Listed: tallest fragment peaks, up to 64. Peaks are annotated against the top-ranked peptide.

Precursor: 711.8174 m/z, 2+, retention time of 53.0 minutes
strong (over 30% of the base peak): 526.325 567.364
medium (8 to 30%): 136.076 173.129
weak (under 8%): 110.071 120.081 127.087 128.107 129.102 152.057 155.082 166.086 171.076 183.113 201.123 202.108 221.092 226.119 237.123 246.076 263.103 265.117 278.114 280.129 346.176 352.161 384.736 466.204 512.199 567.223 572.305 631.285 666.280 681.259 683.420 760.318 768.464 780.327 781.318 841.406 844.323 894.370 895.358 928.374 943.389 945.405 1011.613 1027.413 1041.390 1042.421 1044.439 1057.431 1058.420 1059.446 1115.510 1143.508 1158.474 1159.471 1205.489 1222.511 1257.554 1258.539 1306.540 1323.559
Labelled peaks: 166.086 y1 | 280.129 y2 | 631.285 y5 | 945.405 y8 | 1059.446 y9 | 1222.511 y10 | 1323.559 y11 | 201.123 b2 | 1044.439 b9 | 1143.508 b10 | 1257.554 b11 | 263.103 y2-NH3 | 928.374 y8-NH3 | 1042.421 y9-NH3 | 1205.489 y10-NH3 | 1306.540 y11-NH3 | 183.113 b2-H2O | 346.176 b3-H2O | 1027.413 b9-NH3 | 173.129 a2 | 1115.510 a10 | 352.161 internal HDV | 466.204 internal HDVN | 110.071 immonium H | 120.081 immonium F | 136.076 immonium Y
Proposed peptide: VTYNGQEHDVNF (confidence 99%)
Matched intensity: 33%
Cleavages seen: 8 of 11
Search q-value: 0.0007
Organism: Homo sapiens
Precursor neutral mass: 1421.620 Da

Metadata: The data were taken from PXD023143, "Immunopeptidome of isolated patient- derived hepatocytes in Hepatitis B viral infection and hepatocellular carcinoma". Taxon: Homo sapiens. No digest: the peptides were measured without adding a protease. Fragment spectra were generated by HCD and measured on Orbitrap Fusion Lumos.